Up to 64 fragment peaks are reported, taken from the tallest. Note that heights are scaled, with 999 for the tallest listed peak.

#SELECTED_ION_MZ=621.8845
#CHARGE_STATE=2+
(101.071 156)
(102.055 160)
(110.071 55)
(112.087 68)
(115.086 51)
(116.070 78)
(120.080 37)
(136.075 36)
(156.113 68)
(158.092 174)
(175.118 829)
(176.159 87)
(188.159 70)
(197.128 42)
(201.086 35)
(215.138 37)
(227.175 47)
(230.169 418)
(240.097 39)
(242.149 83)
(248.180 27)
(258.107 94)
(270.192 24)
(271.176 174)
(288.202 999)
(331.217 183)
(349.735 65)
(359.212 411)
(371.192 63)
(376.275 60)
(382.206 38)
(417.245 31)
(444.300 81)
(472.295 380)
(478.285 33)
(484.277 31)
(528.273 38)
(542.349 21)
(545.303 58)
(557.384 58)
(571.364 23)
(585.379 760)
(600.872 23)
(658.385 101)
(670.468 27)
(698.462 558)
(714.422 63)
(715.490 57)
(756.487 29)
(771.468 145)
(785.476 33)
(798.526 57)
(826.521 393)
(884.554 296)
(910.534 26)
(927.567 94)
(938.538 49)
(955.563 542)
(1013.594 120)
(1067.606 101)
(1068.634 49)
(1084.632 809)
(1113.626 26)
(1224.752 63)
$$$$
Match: (tmt)-ELLLQEIR
ID confidence: confident
Alternatives: none in contention
Modifications: a TMT 6/10/11-plex tag on the N-terminus | Formula: C53[13C]4H100N13[15N]O16 | Theoretical neutral mass: 1241.7546 Da | Matched intensity: 77% | Backbone bonds with an ion: 7 of 7 | Protein match: Uncharacterized protein (NEMVEDRAFT_v1g201502, A7RSL5) | Position in protein: 200-207 | Species: Nematostella vectensis | Order not shown by the fragments: none
Peak assignments: {"101.07": "immonium Q", "102.06": "immonium E", "112.09": "immonium R-17", "158.09": "y1-17", "175.12": "y1", "227.18": "internal LL", "230.17": "tag ion", "240.10": "internal QE-18", "242.15": "internal LQ", "258.11": "internal QE", "270.19": "y2-18", "271.18": "y2-17", "288.20": "y2", "331.22": "a1", "359.21": "b1", "371.19": "internal LQE", "417.25": "y3", "444.30": "a2", "472.30": "b2", "484.28": "internal LLQE", "528.27": "y4-17", "545.30": "y4", "557.38": "a3", "585.38": "b3", "658.39": "y5", "670.47": "a4", "698.46": "b4", "771.47": "y6", "798.53": "a5", "826.52": "b5", "884.55": "y7", "927.57": "a6", "938.54": "b6-17", "955.56": "b6"}

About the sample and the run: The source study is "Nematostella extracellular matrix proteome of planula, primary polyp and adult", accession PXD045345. Source organism: Nematostella vectensis. Sample conditions: material: decellularized mesoglea (extracellular matrix). Proteins were proteolysed with trypsin. MS instrument: Q Exactive.